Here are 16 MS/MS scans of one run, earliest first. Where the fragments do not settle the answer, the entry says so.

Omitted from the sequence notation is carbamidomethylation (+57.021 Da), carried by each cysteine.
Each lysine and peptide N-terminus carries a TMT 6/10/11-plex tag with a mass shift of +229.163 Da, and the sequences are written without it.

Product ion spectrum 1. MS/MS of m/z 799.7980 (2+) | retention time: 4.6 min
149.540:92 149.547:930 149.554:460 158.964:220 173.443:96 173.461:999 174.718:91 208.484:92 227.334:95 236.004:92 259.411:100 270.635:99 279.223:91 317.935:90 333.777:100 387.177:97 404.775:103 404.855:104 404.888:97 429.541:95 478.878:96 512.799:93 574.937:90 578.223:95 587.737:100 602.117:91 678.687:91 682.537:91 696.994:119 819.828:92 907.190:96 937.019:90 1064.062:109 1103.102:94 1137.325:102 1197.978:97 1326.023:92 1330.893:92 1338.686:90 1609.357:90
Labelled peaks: none made
What it could be: unknown

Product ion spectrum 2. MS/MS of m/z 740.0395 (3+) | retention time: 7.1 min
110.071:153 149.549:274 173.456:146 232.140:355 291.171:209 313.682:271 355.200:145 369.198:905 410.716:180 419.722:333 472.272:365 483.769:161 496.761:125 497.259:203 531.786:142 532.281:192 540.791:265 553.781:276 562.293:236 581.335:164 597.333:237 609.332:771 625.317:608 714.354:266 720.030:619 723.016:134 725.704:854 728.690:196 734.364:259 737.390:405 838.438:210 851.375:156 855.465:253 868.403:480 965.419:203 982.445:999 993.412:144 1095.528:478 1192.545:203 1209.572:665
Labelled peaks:
982.45,y9
1095.53,y10
232.14,y2
734.36,y7
965.42,y9-NH3
What it could be:
1. LVMTCAAFITM(+15.99)NPGYAGR [low]

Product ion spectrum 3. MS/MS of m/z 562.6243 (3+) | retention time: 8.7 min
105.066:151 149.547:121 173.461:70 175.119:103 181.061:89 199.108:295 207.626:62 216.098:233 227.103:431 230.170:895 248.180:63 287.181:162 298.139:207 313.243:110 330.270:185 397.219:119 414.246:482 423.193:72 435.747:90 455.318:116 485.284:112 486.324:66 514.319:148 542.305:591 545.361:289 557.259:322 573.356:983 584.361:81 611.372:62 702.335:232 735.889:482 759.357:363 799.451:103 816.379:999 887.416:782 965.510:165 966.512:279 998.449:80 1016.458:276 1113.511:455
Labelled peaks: none made
What it could be: none found

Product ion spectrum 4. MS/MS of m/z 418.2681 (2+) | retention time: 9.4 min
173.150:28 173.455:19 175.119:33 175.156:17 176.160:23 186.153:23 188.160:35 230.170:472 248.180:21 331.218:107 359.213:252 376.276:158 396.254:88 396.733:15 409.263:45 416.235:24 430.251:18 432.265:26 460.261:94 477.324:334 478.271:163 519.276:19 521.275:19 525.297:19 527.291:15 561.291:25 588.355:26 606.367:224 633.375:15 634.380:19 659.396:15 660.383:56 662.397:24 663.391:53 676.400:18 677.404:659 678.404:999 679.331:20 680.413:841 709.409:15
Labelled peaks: none made
What it could be: unassigned

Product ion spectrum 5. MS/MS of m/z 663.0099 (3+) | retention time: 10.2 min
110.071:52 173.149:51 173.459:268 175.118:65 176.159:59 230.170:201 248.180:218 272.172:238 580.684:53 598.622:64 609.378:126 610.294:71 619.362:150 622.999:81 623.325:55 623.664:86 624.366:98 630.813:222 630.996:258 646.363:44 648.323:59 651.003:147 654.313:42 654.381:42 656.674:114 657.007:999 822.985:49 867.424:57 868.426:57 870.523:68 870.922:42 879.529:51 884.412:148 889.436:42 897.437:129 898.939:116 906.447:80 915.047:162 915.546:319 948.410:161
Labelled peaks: none made
What it could be: none found

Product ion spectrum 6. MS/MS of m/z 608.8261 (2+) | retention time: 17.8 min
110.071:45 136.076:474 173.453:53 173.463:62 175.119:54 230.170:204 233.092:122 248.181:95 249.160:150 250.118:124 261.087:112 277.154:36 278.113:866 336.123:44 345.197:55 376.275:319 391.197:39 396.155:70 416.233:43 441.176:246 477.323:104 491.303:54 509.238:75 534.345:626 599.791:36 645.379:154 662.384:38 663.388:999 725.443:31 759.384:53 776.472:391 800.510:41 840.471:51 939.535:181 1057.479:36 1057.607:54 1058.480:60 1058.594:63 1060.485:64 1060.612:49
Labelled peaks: none made
What it could be: none found

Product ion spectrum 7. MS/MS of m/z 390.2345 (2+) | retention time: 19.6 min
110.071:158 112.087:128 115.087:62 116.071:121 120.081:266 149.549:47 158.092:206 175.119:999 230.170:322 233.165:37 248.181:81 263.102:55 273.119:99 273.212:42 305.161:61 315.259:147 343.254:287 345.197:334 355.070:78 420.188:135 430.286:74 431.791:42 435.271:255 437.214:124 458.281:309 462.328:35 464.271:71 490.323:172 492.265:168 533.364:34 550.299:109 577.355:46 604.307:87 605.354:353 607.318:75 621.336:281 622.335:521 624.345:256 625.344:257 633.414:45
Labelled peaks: none made
What it could be: unassigned

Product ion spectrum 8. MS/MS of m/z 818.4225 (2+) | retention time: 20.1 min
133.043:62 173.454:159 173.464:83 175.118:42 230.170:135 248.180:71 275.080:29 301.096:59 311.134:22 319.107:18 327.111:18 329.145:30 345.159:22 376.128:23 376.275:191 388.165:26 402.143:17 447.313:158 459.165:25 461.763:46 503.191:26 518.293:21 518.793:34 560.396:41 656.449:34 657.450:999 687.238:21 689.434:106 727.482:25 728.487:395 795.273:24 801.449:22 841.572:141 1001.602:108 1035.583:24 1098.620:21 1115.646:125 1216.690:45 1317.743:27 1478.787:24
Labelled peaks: none made
What it could be: no confident match

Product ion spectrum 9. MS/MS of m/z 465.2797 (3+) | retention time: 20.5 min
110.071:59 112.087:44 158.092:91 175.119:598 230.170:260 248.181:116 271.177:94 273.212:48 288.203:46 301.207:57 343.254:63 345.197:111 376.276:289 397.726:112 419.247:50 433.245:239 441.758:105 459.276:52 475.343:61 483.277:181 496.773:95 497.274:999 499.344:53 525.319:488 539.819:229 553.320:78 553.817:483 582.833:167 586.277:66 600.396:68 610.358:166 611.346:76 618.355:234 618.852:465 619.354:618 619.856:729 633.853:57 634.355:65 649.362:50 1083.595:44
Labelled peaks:
497.27,b5++
175.12,y1
525.32,y7++
553.82,b6++
230.17,intact tag
610.36,b7++
345.20,b1
271.18,y2-NH3
158.09,y1-NH3
459.28,precursor-H2O+++
288.20,y2
112.09,immonium R-NH3
What it could be:
1. DGKM(+15.99)SLLR [low]

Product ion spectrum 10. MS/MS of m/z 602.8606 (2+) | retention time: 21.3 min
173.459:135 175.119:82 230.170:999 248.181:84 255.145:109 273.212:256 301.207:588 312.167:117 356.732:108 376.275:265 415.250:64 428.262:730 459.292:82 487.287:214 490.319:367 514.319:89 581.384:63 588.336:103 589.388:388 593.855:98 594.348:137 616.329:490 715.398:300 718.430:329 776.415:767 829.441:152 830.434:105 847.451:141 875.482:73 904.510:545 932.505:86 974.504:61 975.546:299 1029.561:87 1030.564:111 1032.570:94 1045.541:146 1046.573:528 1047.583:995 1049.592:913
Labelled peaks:
230.17,intact tag
301.21,b1
904.51,y6
616.33,b3
589.39,y4
490.32,y3
718.43,y5
715.40,b4
376.28,y1
273.21,a1
487.29,b2
829.44,b6
594.35,precursor-NH3++
588.34,a3
593.86,precursor-H2O++
459.29,a2
What it could be:
1. AWEVGGK [low]
Likely also present: GQVFDVGPR (2+), giving y1 175.12, b2 415.25, y4 428.26, b3 514.32, b5 776.42, b6 875.48, b7 932.51, b8 1029.56

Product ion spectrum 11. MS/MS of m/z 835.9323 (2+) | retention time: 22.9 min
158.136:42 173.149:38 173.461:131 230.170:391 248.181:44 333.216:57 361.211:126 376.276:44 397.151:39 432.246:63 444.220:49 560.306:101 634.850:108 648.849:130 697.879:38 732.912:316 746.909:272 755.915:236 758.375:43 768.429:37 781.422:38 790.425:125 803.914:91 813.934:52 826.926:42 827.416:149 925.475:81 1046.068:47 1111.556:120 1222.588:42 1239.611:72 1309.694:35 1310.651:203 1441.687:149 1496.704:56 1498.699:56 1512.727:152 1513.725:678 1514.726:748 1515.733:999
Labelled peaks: none made
What it could be: none found

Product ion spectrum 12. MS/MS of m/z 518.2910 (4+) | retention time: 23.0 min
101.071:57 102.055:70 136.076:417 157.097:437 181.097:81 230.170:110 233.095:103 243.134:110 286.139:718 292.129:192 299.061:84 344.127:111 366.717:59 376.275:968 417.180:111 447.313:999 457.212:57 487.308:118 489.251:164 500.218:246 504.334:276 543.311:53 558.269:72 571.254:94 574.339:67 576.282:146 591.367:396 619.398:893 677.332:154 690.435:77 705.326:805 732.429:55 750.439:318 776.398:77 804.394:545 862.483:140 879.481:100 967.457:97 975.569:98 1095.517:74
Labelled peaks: none made
What it could be: no peptide assigned

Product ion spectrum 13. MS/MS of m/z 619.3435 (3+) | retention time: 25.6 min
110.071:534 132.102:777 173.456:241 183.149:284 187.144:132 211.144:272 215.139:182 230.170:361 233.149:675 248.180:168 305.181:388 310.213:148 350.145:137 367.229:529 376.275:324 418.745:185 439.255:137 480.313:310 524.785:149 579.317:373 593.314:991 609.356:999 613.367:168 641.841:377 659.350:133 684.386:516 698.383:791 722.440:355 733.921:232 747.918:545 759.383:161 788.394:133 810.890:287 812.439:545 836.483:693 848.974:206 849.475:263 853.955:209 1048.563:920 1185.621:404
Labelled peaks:
110.07,immonium H
230.17,intact tag
376.28,y1
613.37,b3
What it could be:
1. VHFPIPQADMDK [very low]
2. CRRVYSGWWK [very low]
Another sequence also explains some of the peaks.

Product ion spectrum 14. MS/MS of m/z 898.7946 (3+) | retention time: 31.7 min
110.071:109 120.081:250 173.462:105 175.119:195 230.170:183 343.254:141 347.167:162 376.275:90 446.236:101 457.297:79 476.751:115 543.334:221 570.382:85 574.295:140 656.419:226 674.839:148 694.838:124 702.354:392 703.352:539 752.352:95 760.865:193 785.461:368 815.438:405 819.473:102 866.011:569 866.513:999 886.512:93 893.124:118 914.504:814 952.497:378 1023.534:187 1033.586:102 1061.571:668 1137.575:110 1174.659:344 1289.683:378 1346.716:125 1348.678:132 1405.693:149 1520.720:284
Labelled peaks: none made
What it could be: none found

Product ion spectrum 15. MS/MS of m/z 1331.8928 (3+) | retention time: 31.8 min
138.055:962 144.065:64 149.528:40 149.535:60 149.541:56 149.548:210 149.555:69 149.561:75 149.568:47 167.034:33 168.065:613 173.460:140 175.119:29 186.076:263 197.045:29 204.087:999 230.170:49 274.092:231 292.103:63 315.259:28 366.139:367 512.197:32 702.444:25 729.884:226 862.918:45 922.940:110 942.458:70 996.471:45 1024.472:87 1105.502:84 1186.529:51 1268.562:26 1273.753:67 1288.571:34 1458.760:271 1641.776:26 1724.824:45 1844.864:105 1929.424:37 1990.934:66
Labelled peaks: none made
What it could be: none found

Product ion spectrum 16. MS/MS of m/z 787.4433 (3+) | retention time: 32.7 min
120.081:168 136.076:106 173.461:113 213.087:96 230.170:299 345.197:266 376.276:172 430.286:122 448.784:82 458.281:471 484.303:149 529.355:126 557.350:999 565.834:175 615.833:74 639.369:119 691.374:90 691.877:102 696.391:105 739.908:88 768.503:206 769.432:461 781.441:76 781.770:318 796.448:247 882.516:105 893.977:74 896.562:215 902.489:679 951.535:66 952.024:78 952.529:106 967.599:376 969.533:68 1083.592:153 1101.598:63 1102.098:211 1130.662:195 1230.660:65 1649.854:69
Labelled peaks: none made
What it could be: unidentified

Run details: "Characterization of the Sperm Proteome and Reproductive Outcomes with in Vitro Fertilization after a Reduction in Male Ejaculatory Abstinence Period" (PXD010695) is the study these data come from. The specimen is from Homo sapiens. Conditions of this sample: material: sperm from semen; clinical group: normal. Proteolysis was carried out with trypsin. Tandem mass spectra were obtained on Orbitrap Fusion by means of HCD fragmentation.